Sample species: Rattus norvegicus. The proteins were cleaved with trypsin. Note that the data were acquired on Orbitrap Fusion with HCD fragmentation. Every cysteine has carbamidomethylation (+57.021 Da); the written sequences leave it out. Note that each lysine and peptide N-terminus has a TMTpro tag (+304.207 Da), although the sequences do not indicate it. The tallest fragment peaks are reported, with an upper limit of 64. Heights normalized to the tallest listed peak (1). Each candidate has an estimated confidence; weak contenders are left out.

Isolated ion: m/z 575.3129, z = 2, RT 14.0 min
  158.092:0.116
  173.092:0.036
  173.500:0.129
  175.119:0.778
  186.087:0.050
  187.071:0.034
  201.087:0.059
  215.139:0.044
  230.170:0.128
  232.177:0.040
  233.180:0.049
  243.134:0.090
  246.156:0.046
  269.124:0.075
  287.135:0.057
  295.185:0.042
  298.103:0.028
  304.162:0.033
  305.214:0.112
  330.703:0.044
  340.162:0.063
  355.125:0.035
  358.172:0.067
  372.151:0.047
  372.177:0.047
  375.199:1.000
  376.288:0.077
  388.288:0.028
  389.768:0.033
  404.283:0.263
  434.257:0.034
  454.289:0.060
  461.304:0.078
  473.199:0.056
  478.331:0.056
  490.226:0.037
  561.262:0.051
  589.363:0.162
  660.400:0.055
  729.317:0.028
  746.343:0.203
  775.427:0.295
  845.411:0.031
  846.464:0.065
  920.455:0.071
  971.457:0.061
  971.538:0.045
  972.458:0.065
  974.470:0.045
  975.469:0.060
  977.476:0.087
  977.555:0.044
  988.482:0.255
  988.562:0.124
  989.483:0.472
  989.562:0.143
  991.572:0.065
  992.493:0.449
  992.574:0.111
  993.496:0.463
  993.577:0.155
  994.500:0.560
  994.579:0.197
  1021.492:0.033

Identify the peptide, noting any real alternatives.
VGQADAER
P(correct): 99%
Competing matches: -

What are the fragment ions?
158.092 y1-NH3
173.092 int AE-CO
175.119 y1
186.087 int GQ
187.071 int AD
201.087 int AE
287.135 y2-NH3
304.162 y2
305.214 cleaved tag
358.172 y3-NH3
372.151 int GQAD
375.199 y3
376.288 a1
404.283 b1
461.304 b2
473.199 y4-NH3
490.226 y4
561.262 y5
589.363 b3
660.400 b4
729.317 y7-NH3
746.343 y7
775.427 b5
846.464 b6

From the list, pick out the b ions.
b1, b2, b3, b4, b5 and b6.

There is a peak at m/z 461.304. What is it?
The ion observed at m/z 461.304 is b2. It represents the first 2 residues (VG), charge 1+.

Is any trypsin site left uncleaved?
No.